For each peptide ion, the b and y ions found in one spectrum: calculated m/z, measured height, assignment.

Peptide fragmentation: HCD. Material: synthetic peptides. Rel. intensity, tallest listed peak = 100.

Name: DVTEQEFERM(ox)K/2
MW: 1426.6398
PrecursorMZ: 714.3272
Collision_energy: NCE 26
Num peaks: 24
147.113 5 y1+
215.103 23 b2+
294.148 8 y2+
316.150 17 b3+
445.193 8 b4+
450.249 21 y3+
492.234 15 y7++
556.756 18 y8++
567.757 4 b9++
573.251 5 b5+
579.292 10 y4+
607.280 100 y9++
641.274 3 b10++
656.814 40 y10++
702.294 12 b6+
726.360 25 y5+
849.362 3 b7+
855.403 26 y6+
978.405 5 b8+
983.461 25 y7+
1112.504 14 y8+
1134.506 8 b9+
1213.552 14 y9+
1281.542 4 b10+

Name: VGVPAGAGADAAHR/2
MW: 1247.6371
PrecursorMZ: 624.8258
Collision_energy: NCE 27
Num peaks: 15
175.119 1 y1+
256.166 3 b3+
413.202 2 y9++
424.255 1 b5+
448.720 1 y10++
454.252 2 y4+
497.247 100 y11++
546.781 4 y12++
552.314 1 b7+
569.279 1 y5+
697.338 5 y7+
768.375 2 y8+
825.396 5 y9+
896.433 2 y10+
993.486 9 y11+

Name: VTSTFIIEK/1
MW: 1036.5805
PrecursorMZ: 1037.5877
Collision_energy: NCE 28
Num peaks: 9
147.113 9 y1+
276.155 13 y2+
389.239 73 y3+
502.324 60 y4+
536.271 60 b5+
649.356 100 b6+
762.440 34 b7+
837.472 21 y7+
891.482 16 b8+

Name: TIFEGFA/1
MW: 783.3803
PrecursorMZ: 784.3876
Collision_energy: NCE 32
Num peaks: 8
215.139 100 b2+
237.123 30 y2+
294.145 19 y3+
362.207 33 b3+
423.187 8 y4+
491.250 8 b4+
548.271 11 b5+
570.256 14 y5+

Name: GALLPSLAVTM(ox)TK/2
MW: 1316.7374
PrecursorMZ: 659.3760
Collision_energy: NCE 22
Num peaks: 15
242.150 42 b3+
355.234 32 b4+
395.196 1 y3+
452.287 1 b5+
482.263 26 y9++
496.244 3 y4+
538.805 10 y10++
595.312 3 y5+
652.403 2 b7+
666.349 6 y6+
723.440 1 b8+
779.433 1 y7+
866.465 3 y8+
963.518 100 y9+
1076.602 4 y10+

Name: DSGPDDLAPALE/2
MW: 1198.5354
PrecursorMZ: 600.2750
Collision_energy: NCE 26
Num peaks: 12
148.060 100 y1+
203.066 2 b2+
261.145 40 y2+
332.182 3 y3+
429.234 71 y4+
472.167 5 b5+
500.271 15 y5+
587.194 3 b6+
700.278 9 b7+
771.316 44 b8+
939.405 36 b10+
1052.490 21 b11+

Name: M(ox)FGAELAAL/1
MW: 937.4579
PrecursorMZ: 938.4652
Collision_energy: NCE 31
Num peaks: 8
203.139 6 y2+
295.111 99 b2+
352.133 100 b3+
423.170 73 b4+
552.212 100 b5+
665.296 49 b6+
736.333 26 b7+
807.371 6 b8+

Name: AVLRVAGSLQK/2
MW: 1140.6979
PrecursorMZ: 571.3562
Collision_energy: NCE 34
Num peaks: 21
147.113 52 y1+
171.113 12 b2+
275.171 16 y2+
377.732 6 b8++
388.255 4 y3+
434.274 1 b9++
440.298 13 b4+
475.287 4 y4+
486.303 3 y9++
532.309 6 y5+
535.838 2 y10++
539.366 4 b5+
603.346 6 y6+
610.404 12 b6+
667.425 18 b7+
702.414 6 y7+
754.457 98 b8+
858.516 4 y8+
867.541 100 b9+
971.600 8 y9+
995.600 57 b10+

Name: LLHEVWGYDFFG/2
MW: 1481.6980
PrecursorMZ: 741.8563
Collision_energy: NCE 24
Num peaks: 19
223.108 97 y2+
227.175 1 b2+
364.234 4 b3+
370.176 12 y3+
485.203 5 y4+
493.277 10 b4+
499.758 4 b8++
557.272 57 b9++
592.345 30 b5+
630.806 39 b10++
648.266 2 y5+
704.340 13 b11++
705.288 2 y6+
778.425 25 b6+
835.446 13 b7+
891.367 7 y7+
998.509 26 b8+
1113.536 74 b9+
1260.605 100 b10+

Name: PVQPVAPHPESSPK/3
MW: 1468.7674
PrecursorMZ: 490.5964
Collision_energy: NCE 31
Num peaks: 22
147.113 7 y1+
197.128 62 b2+
244.166 19 y2+
322.666 12 y6++
325.187 43 b3+
391.196 15 y7++
413.732 2 b8++
418.230 6 y4+
439.722 23 y8++
475.241 29 y9++
524.775 12 y10++
573.301 100 y11++
592.345 9 b6+
613.812 2 b12++
637.330 7 y12++
644.325 65 y6+
689.398 6 b7+
781.384 6 y7+
878.437 51 y8+
949.474 19 y9+
1048.542 8 y10+
1145.595 12 y11+